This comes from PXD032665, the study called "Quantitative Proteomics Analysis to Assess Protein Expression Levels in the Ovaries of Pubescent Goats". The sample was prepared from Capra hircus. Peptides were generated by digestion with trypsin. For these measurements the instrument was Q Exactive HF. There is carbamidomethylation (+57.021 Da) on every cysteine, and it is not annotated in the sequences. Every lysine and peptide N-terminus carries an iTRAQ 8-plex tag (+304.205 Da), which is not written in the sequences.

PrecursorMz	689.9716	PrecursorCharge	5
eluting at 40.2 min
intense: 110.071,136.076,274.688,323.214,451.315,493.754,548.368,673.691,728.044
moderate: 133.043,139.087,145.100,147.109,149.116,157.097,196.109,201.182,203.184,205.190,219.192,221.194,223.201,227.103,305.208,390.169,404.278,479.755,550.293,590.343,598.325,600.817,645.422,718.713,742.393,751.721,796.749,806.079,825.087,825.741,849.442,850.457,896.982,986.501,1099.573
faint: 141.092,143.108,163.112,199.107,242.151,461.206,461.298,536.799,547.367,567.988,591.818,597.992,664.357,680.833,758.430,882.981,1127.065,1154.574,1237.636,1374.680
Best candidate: VGEVCHITCKPEYAYGLAGSPPK
Conf.: firm, 99%
Theoretical neutral mass: 3444.8302 Da | Matched intensity: 70%
Matched peaks:
* 451.315 = y1 +K
* 548.368 = y2 +P
* 274.688 = y2(2+)
* 645.422 = y3 +P
* 323.214 = y3(2+)
* 404.278 = b1 +V
* 461.298 = b2 +G
* 590.343 = b3 +E
* 849.442 = b5 +VC
* 986.501 = b6 +H
* 493.754 = b6(2+)
* 1099.573 = b7 +I
* 550.293 = b7(2+)
* 600.817 = b8(2+) +T
* 680.833 = b9(2+) +C
* 896.982 = b10(2+) +K
* 598.325 = b10(3+)
* 673.691 = b12(3+) +PE
* 728.044 = b13(3+) +Y
* 1127.065 = b14(2+) +A
* 751.721 = b14(3+)
* 806.079 = b15(3+) +Y
* 825.087 = b16(3+) +G
* 591.818 = b8-H2O(2+)
* 199.107 = internal-PE-CO
* 227.103 = internal-PE
* 242.151 = internal-GLA
* 110.071 = imm(H)
* 133.043 = imm(C(cam))
* 136.076 = imm(Y)